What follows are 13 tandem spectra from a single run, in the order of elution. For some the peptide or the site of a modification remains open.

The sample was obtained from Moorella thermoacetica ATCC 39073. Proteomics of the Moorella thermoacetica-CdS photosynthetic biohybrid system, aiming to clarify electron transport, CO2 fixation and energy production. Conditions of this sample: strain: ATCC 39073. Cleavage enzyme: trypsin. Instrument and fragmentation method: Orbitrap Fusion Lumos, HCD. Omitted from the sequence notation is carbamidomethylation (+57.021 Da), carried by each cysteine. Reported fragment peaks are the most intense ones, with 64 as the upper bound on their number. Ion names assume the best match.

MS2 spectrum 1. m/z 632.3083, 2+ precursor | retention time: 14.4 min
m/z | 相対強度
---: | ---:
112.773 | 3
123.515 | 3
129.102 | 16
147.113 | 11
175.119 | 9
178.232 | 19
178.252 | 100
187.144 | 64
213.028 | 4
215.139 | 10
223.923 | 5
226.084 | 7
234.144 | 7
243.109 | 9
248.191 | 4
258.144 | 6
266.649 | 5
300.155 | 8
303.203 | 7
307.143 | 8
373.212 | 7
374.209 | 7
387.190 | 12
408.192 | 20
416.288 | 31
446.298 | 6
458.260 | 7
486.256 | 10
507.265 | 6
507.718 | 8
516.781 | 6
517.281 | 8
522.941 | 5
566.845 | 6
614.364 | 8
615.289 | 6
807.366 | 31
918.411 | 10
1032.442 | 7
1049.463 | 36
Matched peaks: 147.113 y1 +K | 307.143 y2 +C | 408.192 y3 +T | 507.265 y4 +V | 807.366 y7 +GDQ | 1049.463 y9 +NQ | 215.139 b2 +TI | 129.102 y1-H2O | 918.411 y8-NH3 | 1032.442 y9-NH3 | 187.144 a2
Possible sequences:
1) TINQGDQVTCK (90%)
Backbone bonds with an ion: 6 of 10
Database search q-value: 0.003
Protein: RNA binding S1 (Moth_0352, Q2RLK3)
Location: 231-241

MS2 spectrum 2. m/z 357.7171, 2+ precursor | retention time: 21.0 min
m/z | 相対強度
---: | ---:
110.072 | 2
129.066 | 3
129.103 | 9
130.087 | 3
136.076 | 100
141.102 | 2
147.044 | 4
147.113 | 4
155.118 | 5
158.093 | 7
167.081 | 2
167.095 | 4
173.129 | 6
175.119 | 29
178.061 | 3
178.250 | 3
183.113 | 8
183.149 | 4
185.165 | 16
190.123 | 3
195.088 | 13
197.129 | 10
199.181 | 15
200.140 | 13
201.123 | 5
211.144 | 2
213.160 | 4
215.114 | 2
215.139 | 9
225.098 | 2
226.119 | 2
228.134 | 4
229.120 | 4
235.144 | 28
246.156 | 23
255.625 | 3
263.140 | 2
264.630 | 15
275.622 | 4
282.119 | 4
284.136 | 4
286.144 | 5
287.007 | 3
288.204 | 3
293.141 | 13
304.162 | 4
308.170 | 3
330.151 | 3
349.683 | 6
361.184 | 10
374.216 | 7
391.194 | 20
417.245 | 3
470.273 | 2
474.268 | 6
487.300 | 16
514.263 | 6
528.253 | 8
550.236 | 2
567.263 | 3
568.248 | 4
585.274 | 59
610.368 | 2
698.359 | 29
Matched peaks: 175.119 y1 +R | 374.216 y4 +AAG | 487.300 y5 +L | 228.134 b2 +NI | 158.093 y1-NH3 | 215.114 y2-NH3 | 470.273 y5-NH3 | 200.140 a2
Possible sequences:
1) NILAAGR (85%)
2) other (15%)
Backbone bonds with an ion: 3 of 6
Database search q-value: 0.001
Probable co-eluting peptide: YVIIGHSER, charge 3, m/z 358.53; its peaks: 263.140 b2 | 304.162 y2 | 391.194 y3 | 528.253 y4 | 585.274 y5 | 698.359 y6

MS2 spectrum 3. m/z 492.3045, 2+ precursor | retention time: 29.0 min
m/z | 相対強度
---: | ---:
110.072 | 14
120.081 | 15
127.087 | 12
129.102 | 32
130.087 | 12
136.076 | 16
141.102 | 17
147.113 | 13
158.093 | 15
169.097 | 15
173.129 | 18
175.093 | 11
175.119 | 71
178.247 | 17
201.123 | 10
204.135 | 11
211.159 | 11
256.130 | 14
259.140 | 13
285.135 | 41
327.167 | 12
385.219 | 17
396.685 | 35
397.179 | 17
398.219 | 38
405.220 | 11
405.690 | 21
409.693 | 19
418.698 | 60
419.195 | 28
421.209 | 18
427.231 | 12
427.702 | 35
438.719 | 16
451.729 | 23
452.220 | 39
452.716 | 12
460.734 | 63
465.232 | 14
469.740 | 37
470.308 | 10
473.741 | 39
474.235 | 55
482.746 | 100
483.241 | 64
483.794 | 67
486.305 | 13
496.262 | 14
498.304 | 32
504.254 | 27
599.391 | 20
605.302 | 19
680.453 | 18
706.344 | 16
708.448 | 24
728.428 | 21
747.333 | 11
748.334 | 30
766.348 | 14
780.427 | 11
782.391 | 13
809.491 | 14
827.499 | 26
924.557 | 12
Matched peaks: 175.119 y1 +R | 486.305 y4 +PLT | 599.391 y5 +L | 728.428 y6 +E | 827.499 y7 +V | 385.219 b3 +RVE | 498.304 b4 +L | 708.448 b6 +PL | 809.491 b7 +T | 158.093 y1-NH3 | 259.140 y2-NH3 | 470.308 a4 | 483.794 precursor-NH3^2
Possible sequences:
1) RVELPLTR (99%)
Backbone bonds with an ion: 6 of 7
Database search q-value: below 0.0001
Probable co-eluting peptide: FHLPAAETTNNTR, charge 3, m/z 491.25; its peaks: 285.135 b2 | 398.219 b3 | 504.254 y4 | 605.302 y5 | 706.344 y6

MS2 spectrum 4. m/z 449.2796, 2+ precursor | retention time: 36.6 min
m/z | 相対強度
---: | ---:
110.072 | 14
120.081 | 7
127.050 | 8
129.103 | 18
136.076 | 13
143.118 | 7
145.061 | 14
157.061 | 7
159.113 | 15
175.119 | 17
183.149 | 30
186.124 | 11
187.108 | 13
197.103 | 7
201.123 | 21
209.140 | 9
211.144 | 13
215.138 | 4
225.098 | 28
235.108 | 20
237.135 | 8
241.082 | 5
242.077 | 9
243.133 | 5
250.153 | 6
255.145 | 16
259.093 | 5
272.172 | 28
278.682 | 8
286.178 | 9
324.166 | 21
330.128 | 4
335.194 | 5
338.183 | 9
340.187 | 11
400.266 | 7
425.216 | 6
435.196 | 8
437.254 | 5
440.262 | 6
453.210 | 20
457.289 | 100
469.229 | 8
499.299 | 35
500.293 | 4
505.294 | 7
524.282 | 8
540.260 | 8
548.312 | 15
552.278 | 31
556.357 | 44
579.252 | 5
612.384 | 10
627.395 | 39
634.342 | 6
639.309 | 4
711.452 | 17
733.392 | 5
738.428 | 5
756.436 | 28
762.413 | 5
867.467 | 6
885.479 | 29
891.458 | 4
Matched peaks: 175.119 y1 +R | 499.299 y5 | 250.153 y5^2 | 612.384 y6 +L | 711.452 y7 +V | 187.108 b2 +SV | 286.178 b3 +V | 159.113 a2
Possible sequences:
1) SVVLPVAGR (90%)
Backbone bonds with an ion: 4 of 8
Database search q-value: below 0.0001
Protein: Glycosyltransferase subfamily 4-like N-terminal domain-containing protein (Moth_0664, Q2RKP9)
Location: 137-145

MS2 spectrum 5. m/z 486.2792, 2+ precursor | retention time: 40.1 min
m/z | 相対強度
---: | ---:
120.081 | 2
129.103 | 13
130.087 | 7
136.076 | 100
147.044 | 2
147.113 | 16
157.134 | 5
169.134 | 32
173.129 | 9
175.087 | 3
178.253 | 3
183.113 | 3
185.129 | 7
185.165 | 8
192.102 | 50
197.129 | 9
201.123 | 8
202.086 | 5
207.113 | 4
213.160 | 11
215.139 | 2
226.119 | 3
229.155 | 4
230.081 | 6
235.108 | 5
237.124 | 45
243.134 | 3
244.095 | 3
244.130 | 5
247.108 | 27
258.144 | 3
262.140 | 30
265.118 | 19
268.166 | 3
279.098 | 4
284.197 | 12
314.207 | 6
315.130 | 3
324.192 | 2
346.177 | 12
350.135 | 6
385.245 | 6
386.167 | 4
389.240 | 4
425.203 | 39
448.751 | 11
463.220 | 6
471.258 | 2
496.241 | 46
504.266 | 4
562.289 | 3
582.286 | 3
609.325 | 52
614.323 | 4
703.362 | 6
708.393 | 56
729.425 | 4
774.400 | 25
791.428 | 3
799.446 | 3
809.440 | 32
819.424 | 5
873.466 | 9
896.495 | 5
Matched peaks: 729.425 y7 | 243.134 b2 +LE | 215.139 a2
Possible sequences:
1) LEEVAAALR (60%)
2) other (40%)
Probable co-eluting peptide: YTVLAYDK, charge 2, m/z 486.76; its peaks: 147.113 y1 | 262.140 y2 | 265.118 b2 | 425.203 y3 | 496.241 y4 | 609.325 y5 | 708.393 y6 | 809.440 y7

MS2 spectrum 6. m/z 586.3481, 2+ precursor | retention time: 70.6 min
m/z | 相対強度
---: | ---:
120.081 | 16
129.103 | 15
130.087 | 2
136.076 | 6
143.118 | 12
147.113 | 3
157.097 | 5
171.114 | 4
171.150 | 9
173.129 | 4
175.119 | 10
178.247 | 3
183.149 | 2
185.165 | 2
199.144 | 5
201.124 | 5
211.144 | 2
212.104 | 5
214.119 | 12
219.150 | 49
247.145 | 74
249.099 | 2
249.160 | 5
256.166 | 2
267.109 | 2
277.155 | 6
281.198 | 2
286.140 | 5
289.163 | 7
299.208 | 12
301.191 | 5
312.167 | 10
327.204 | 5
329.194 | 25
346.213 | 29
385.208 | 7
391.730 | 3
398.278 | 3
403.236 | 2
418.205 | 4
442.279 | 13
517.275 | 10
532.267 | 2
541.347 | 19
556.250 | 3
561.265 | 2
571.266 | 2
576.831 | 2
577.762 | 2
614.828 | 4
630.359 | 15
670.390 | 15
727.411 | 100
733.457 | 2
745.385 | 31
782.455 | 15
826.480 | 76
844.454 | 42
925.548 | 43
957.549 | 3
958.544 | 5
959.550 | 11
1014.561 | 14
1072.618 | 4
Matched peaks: 175.119 y1 +R | 329.194 y3 +PG | 442.279 y4 +I | 541.347 y5 +V | 670.390 y6 +E | 727.411 y7 +G | 826.480 y8 +V | 925.548 y9 +V | 1072.618 y10 +F | 247.145 b2 +VF | 346.213 b3 +V | 312.167 y3-NH3 | 219.150 a2 | 129.103 int. VG-CO | 157.097 int. VG | 171.150 int. VV-CO | 183.149 int. IP-CO | 199.144 int. VV | 211.144 int. IP | 256.166 int. VVG | 286.140 int. VGE | 385.208 int. VVGE | 403.236 int. FVVG | 120.081 imm(F)
Possible sequences:
1) VFVVGEVIPGR (99%)
Backbone bonds with an ion: 9 of 10
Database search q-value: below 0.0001

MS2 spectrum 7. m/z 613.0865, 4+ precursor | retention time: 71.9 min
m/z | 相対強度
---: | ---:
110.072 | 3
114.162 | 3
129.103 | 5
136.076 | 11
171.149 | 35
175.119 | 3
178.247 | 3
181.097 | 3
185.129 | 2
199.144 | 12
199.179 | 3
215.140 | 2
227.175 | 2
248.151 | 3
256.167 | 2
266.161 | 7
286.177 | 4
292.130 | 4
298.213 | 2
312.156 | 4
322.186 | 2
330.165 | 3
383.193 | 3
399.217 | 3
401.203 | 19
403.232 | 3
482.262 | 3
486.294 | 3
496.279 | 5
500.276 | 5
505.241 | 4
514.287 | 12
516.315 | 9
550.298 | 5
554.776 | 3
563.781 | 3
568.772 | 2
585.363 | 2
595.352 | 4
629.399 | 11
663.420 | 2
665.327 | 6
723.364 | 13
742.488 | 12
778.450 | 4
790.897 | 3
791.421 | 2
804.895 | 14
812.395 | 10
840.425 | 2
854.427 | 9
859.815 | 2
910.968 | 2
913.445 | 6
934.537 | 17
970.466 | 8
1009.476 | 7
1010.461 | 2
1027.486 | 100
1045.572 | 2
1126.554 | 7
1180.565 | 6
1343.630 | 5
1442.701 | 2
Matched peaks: 403.232 y4 | 516.315 y5 +I | 629.399 y6 +I | 742.488 y7 +I | 266.161 b2 +HK | 723.364 b13^2 | 804.895 b14^2 +Y | 854.427 b15^2 +V | 910.968 b16^2 +I | 129.103 y1-H2O | 248.151 b2-H2O | 110.072 imm(H) | 136.076 imm(Y)
Possible sequences:
1) HKPIFTPHVDTGDYVIIINAAK (90%)
Backbone bonds with an ion: 7 of 21
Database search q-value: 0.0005
Protein: Large ribosomal subunit protein uL13 (rplM, Q2RFT2)
Location: 40-61
Probable co-eluting peptide: VVGGTFDEVFR, charge 2, m/z 613.31; its peaks: 175.119 y1 | 199.144 b2 | 256.167 b3 | 322.186 y2 | 550.298 y4 | 665.327 y5 | 812.395 y6 | 913.445 y7 | 970.466 y8 | 1027.486 y9 | 1126.554 y10

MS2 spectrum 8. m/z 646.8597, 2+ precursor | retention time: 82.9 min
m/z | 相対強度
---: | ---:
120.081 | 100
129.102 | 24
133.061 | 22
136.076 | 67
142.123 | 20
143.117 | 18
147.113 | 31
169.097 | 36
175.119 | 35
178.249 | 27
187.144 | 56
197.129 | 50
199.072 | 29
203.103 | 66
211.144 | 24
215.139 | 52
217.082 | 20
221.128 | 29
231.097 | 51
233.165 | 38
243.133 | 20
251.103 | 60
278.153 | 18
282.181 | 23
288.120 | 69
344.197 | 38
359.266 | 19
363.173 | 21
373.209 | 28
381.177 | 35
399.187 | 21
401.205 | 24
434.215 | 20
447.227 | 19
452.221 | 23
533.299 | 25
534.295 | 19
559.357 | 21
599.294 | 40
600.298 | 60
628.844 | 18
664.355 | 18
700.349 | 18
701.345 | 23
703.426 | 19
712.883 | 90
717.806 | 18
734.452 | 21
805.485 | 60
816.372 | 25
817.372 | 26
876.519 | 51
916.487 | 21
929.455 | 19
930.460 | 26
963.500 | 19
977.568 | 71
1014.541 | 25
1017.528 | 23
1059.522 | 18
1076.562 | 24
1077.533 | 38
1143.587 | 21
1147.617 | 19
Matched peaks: 147.113 y1 +K | 359.266 y3 +VI | 734.452 y6 +DFI | 805.485 y7 +A | 876.519 y8 +A | 977.568 y9 +T | 217.082 b2 +ES | 129.102 y1-H2O | 199.072 b2-H2O | 399.187 b4-H2O | 447.227 int. ADFI | 120.081 imm(F)
Possible sequences:
1) ESVTAADFIVIK (99%)
Backbone bonds with an ion: 7 of 11
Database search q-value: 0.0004
Protein: Transcription attenuation protein MtrB (Moth_1870, Q2RHB9)
Location: 5-16

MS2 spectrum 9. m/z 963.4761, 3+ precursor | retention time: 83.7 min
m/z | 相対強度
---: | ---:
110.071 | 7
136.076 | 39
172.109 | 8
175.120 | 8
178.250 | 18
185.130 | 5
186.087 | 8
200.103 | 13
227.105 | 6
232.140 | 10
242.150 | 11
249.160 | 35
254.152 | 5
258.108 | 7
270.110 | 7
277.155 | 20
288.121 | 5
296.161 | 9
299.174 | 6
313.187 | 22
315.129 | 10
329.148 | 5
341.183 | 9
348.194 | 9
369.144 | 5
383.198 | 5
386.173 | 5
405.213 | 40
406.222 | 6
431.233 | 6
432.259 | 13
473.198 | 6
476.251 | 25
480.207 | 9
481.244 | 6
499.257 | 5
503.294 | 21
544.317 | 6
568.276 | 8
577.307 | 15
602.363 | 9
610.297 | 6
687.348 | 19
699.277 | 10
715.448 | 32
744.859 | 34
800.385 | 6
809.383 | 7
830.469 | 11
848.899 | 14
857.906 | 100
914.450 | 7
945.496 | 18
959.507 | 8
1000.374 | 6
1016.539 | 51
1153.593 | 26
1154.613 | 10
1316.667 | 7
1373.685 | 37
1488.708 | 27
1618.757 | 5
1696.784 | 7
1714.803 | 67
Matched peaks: 175.120 y1 +R | 232.140 y2 +G | 432.259 y4 +TV | 503.294 y5 +A | 602.363 y6 +V | 715.448 y7 +L | 830.469 y8 +D | 959.507 y9 +E | 1016.539 y10 +G | 1153.593 y11 +H | 577.307 y11^2 | 1316.667 y12 +Y | 1373.685 y13 +G | 687.348 y13^2 | 1488.708 y14 +D | 744.859 y14^2 | 809.383 y15^2 +E | 1714.803 y16 +P | 857.906 y16^2 | 914.450 y17^2 +I | 277.155 b2 +YL | 405.213 b3 +Q | 476.251 b4 +A | 800.385 y15-H2O^2 | 1696.784 y16-H2O | 848.899 y16-H2O^2 | 249.160 a2 | 172.109 int. QA-CO | 185.130 int. AL | 186.087 int. GQ | 200.103 int. QA | 227.105 int. PE | 242.150 int. LQ | 258.108 int. QE | 270.110 int. EAS-H2O | 288.121 int. EAS | 299.174 int. LGQ | 313.187 int. LQA | 315.129 int. GQE | 329.148 int. QEA | 699.277 int. PEDGYH | 110.071 imm(H) | 136.076 imm(Y)
Possible sequences:
1) YLQALGQEASIPEDGYHGEDLVATVGR (99%)
Backbone bonds with an ion: 19 of 26
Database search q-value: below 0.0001
Protein: Arginine--tRNA ligase (argS, Q2RFU7)
Location: 190-216

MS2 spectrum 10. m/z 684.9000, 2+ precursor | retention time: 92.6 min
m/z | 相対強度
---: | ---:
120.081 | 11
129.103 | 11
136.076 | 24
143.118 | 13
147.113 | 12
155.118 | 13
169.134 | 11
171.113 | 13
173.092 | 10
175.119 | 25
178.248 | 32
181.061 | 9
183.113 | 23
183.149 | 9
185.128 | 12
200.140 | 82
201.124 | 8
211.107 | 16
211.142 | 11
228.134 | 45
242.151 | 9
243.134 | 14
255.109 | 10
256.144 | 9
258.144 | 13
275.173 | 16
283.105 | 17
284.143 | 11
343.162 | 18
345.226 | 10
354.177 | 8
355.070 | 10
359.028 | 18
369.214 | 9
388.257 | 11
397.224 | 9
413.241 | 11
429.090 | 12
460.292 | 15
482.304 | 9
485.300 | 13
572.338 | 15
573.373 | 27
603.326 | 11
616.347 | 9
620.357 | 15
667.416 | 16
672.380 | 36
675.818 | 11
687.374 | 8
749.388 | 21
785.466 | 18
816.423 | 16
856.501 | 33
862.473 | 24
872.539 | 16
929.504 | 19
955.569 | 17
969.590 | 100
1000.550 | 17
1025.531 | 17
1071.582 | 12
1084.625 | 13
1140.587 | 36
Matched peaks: 175.119 y1 +R | 345.226 y3 +GL | 616.347 y6 +GVD | 687.374 y7 +A | 816.423 y8 +E | 929.504 y9 +L | 1000.550 y10 +A | 1071.582 y11 +A | 185.128 b2 +LA
Possible sequences:
1) LALAALEAGVDGLR (90%)
Backbone bonds with an ion: 9 of 13
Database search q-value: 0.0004

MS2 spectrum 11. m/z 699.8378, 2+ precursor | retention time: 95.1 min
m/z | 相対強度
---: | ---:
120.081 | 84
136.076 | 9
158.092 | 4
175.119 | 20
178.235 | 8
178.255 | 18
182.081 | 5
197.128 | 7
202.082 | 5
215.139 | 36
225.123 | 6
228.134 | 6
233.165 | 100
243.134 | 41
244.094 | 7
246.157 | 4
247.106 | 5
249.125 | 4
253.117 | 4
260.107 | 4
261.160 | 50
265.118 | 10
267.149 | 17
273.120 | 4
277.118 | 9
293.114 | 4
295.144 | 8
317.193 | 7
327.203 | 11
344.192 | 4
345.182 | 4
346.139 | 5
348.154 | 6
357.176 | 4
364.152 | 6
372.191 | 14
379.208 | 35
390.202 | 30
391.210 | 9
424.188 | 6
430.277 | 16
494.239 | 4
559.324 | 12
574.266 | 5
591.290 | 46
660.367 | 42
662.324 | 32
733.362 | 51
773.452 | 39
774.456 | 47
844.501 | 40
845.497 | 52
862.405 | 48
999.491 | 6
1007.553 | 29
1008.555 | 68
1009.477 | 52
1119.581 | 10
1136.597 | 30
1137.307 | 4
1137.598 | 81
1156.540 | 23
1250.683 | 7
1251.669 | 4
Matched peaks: 175.119 y1 +R | 379.208 y3 +FG | 494.239 y4 +D | 591.290 y5 +P | 662.324 y6 +A | 733.362 y7 +A | 862.405 y8 +E | 1009.477 y9 +F | 1156.540 y10 +F | 243.134 b2 +EL | 390.202 b3 +F | 158.092 y1-NH3 | 574.266 y5-NH3 | 225.123 b2-H2O | 372.191 b3-H2O | 215.139 a2 | 348.154 int. FEA | 424.188 int. FFE | 120.081 imm(F)
Possible sequences:
1) ELFFEAAPDFGR (99%)
Backbone bonds with an ion: 9 of 11
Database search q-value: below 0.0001
Probable co-eluting peptide: FLEYALTELAAR, charge 2, m/z 698.88; its peaks: 246.157 y2 | 261.160 b2 | 317.193 y3 | 430.277 y4 | 660.367 y6 | 773.452 y7 | 1007.553 y9 | 1136.597 y10

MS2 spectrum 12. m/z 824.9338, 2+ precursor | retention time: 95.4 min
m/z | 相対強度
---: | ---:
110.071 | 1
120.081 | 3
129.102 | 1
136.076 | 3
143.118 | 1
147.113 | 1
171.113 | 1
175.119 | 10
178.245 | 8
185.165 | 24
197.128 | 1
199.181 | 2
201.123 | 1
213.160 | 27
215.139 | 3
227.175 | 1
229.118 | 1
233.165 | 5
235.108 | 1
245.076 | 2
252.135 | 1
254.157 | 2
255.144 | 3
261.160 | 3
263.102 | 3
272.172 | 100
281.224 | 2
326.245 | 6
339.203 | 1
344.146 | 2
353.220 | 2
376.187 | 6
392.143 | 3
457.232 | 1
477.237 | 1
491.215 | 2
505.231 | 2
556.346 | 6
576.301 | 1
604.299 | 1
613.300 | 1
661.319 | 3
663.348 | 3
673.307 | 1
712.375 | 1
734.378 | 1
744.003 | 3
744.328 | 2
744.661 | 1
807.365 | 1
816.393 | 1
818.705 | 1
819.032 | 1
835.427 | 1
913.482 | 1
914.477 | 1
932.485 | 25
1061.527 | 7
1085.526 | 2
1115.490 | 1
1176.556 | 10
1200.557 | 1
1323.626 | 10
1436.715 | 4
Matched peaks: 175.119 y1 +R | 272.172 y2 +P | 663.348 y5 +YLD | 734.378 y6 +A | 835.427 y7 +T | 932.485 y8 +P | 1061.527 y9 +E | 1176.556 y10 +D | 1323.626 y11 +F | 1436.715 y12 +I | 213.160 b2 +VI | 326.245 b3 +I | 255.144 y2-NH3 | 914.477 y8-H2O | 185.165 a2 | 199.181 int. II-CO | 201.123 int. LD-CO | 227.175 int. II | 229.118 int. LD | 233.165 int. IF-CO | 235.108 int. AY | 245.076 int. DE | 261.160 int. IF | 263.102 int. FD | 376.187 int. IFD | 392.143 int. FDE | 505.231 int. IFDE | 661.319 int. PTAYLD | 120.081 imm(F) | 136.076 imm(Y)
Possible sequences:
1) VIIFDEPTAYLDPR (99%)
Backbone bonds with an ion: 10 of 13
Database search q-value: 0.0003

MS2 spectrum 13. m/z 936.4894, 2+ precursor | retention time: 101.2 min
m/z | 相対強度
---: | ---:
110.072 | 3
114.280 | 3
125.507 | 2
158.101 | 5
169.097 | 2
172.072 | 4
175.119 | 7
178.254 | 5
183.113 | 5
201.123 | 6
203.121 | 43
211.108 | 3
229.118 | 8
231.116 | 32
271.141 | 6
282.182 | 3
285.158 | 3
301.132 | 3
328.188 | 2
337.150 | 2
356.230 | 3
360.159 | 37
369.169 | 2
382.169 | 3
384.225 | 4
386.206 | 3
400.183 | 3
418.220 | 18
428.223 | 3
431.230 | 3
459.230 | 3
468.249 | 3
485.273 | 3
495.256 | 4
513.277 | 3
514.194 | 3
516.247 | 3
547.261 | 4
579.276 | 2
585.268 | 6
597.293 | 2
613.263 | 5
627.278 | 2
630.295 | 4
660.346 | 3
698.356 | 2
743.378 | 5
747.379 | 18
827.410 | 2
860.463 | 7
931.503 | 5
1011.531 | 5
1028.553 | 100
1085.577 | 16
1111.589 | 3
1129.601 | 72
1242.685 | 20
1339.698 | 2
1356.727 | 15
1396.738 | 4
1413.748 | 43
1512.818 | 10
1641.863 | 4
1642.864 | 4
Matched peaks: 175.119 y1 +R | 418.220 y3 +GW | 547.261 y4 +E | 660.346 y5 +L | 747.379 y6 +S | 860.463 y7 +I | 931.503 y8 +A | 1028.553 y9 +P | 1129.601 y10 +T | 1242.685 y11 +I | 1356.727 y12 +N | 1413.748 y13 +G | 1512.818 y14 +V | 1641.863 y15 +E | 231.116 b2 +MV | 360.159 b3 +E | 459.230 b4 +V | 516.247 b5 +G | 630.295 b6 +N | 743.378 b7 +I | 1011.531 y9-NH3 | 1111.589 y10-H2O | 1339.698 y12-NH3 | 613.263 b6-NH3 | 203.121 a2 | 431.230 a4 | 169.097 int. PA | 172.072 int. GN | 183.113 int. IS-H2O | 201.123 int. IS | 211.108 int. VE-H2O | 229.118 int. VE | 271.141 int. VGN | 282.182 int. PAI | 285.158 int. GNI | 328.188 int. VEV | 384.225 int. VGNI | 386.206 int. GNIT | 400.183 int. EVGN | 1642.864 y15 M+1
Possible sequences:
1) MVEVGNITPAISLEGWR (99%)
Backbone bonds with an ion: 14 of 16
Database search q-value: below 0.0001